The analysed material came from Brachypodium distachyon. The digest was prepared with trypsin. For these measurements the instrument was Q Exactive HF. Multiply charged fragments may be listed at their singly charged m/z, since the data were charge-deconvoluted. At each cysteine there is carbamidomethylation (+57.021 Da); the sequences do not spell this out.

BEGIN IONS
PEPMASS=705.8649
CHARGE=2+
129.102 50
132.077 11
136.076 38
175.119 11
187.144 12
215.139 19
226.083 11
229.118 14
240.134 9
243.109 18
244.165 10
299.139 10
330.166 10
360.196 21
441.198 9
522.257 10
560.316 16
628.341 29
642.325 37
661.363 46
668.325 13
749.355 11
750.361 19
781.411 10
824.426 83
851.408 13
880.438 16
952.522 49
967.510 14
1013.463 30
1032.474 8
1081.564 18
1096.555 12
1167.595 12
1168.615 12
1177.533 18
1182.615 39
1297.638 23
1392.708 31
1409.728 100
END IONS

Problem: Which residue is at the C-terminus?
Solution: R, that is, arginine.

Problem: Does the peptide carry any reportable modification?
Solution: None.

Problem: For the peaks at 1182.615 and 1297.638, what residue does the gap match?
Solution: The observed gap, 115.023, agrees with the residue mass of aspartate (D), 115.027.

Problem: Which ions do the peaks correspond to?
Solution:
m/z 136.076: imm. Y
m/z 175.119: y1+
m/z 229.118: b2+
m/z 330.166: b3+
m/z 360.196: y3+
m/z 441.198: b4-H2O+
m/z 522.257: int TEKY
m/z 560.316: y5+
m/z 661.363: y6+
m/z 750.361: b6+
m/z 824.426: y7+
m/z 851.408: b7+
m/z 952.522: y8+
m/z 1081.564: y9+
m/z 1182.615: y10+
m/z 1297.638: y11+

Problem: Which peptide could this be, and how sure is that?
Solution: IDTEKYTSIANR
Conf.: firm

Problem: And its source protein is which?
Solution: Thioredoxin domain-containing protein (LOC100826016, I1HVG4), residues 113 to 124.

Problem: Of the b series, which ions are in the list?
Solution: b2, b3, b6 and b7.

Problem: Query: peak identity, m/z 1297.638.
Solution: Ion: y11+. m/z: 1297.638. Corresponds to the last 11 residues (DTEKYTSIANR), charge 1+.

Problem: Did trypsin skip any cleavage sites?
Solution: Yes: after K5 (1 in all).